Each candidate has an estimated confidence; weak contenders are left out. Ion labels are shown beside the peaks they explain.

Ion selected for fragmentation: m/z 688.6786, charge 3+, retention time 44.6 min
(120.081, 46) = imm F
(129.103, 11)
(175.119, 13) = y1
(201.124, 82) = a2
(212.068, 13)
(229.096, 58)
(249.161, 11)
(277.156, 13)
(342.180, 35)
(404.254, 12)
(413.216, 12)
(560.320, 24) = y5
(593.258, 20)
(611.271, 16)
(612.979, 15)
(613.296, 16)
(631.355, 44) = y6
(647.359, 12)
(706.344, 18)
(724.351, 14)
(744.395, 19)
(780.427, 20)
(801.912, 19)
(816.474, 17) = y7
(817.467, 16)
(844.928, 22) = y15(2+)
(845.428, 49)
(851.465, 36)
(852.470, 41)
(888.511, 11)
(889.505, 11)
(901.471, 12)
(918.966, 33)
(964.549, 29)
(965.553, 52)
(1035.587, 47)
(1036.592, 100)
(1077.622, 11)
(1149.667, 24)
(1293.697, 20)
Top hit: DLFSDGHSEFLK(cam)AASNLR
Conf.: tentative
Alternative assignments: none close

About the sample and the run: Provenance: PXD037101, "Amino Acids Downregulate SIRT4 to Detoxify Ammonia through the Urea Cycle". Sample source (organism): Mus musculus. Sample details: material: liver; extract: carbamyl-lysine peptide immunoenrichment. Enzyme: trypsin. Spectra were acquired by HCD fragmentation; the instrument was Orbitrap Fusion Lumos.